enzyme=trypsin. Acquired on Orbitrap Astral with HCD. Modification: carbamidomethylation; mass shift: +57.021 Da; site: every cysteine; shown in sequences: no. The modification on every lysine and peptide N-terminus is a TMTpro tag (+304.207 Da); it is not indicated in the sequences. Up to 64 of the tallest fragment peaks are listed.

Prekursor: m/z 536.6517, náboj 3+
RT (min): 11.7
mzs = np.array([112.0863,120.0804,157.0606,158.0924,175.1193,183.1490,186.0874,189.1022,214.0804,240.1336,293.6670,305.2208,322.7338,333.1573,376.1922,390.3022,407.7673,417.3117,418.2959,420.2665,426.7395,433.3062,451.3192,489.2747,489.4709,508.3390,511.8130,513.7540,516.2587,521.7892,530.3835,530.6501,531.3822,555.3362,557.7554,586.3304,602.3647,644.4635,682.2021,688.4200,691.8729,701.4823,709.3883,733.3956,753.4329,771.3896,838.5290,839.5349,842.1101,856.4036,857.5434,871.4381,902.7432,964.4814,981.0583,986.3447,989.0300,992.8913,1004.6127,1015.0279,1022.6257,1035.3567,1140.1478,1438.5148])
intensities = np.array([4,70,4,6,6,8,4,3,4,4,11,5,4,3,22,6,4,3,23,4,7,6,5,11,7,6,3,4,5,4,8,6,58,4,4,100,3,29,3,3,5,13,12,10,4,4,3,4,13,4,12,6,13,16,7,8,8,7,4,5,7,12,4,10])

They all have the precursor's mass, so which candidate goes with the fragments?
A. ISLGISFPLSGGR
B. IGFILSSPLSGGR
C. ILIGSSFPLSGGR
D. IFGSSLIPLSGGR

The answer is C. b and y ions matched in the spectrum: 8 for A, 7 for B, 12 for C and 7 for D.

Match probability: 99%
Peaks accounted for:
| m/z | ion |
|---|---|
| 112.0863 | imm R-NH3 |
| 120.0804 | imm F |
| 158.0924 | y1-NH3 |
| 175.1193 | y1 |
| 293.6670 | y6++ |
| 376.1922 | y4 |
| 390.3022 | a1 |
| 418.2959 | b1 |
| 489.2747 | y5 |
| 530.6501 | prec-H2O+++ |
| 531.3822 | b2 |
| 586.3304 | y6 |
| 644.4635 | b3 |
| 701.4823 | b4 |
| 733.3956 | y7 |
| 857.5434 | b6-H2O |
| 964.4814 | y10 |
| 1004.6127 | b7-H2O |
| 1022.6257 | b7 |